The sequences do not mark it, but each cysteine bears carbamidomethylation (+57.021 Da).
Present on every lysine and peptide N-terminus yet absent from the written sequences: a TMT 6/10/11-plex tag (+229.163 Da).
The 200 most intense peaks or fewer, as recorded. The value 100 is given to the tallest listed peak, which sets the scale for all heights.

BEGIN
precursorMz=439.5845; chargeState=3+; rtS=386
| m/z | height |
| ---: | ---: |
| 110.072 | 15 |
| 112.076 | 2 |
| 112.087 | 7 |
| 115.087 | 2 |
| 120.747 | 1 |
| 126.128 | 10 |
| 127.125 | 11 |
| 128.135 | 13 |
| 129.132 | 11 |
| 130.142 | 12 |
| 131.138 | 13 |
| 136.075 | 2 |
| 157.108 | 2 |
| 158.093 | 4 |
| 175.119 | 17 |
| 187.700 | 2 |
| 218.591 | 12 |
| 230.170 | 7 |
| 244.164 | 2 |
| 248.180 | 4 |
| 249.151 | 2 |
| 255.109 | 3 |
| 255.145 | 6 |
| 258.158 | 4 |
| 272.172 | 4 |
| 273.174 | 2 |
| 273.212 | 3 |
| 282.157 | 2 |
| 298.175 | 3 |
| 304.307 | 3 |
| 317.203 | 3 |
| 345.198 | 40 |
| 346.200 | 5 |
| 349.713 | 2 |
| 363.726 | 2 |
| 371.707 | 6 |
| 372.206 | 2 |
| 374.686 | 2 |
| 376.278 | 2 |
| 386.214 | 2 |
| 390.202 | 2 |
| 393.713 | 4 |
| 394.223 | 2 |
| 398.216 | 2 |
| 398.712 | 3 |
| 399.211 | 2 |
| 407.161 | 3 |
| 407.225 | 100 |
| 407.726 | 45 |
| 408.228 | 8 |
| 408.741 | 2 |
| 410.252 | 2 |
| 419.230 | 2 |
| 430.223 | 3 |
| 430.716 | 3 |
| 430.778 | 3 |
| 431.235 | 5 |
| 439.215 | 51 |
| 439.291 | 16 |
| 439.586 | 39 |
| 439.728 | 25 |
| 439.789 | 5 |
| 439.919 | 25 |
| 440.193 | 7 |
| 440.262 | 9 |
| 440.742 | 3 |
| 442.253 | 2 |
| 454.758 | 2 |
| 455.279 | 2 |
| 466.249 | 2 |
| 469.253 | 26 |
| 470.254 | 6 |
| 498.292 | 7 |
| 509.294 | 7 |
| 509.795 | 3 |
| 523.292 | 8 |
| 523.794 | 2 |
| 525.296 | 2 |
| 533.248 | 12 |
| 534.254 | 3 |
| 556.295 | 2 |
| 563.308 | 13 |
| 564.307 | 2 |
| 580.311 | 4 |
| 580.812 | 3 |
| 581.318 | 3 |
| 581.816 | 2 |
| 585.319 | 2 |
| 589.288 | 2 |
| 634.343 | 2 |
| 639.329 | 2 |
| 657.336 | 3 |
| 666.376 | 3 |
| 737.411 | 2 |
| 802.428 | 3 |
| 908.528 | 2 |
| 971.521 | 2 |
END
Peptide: ERPAAPGHPR (confidence 99%)
Modifications: only the fixed ones | Monoisotopic mass: 1315.7312 Da | Bond coverage: 7 of 9 | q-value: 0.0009 | Protein: Ubiquitin domain-containing protein 1 (Ubtd1, Q68FV8) | Protein's organism: Rattus norvegicus | Residues the ladder does not order: E1-R2, P3-A4
Annotation:
ion	m/z
imm(H)	110.072
imm(R-NH3)	112.087
reporter ion	126.128
reporter ion	127.125
reporter ion	128.135
reporter ion	129.132
reporter ion	130.142
reporter ion	131.138
y1-H2O	157.108
y1-NH3	158.093
y1	175.119
intact tag	230.170
b2-H2O^2+	249.151
y2-NH3	255.145
b2^2+	258.158
y2	272.172
y2 isotope	273.174
y5^2+	282.157
b3-NH3^2+	298.175
parent^3+	439.586
parent^3+ isotope	439.919
b7^2+	454.758
y4	466.249
b2-NH3	498.292
b8^2+	523.292
b8^2+ isotope	523.794
y5	563.308
y5 isotope	564.307
y6	634.343
b4-NH3	666.376
b5-NH3	737.411
y8	802.428
b7	908.528

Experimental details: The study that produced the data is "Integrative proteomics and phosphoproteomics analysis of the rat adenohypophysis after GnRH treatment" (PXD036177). Species of origin: Rattus norvegicus. Sample details: material: adenohypophysis; multiplexed conditions: negative control and GnRH (gonadorelin) treated. Proteins were proteolysed with trypsin. Tandem mass spectra were obtained on Q Exactive HF by means of HCD fragmentation.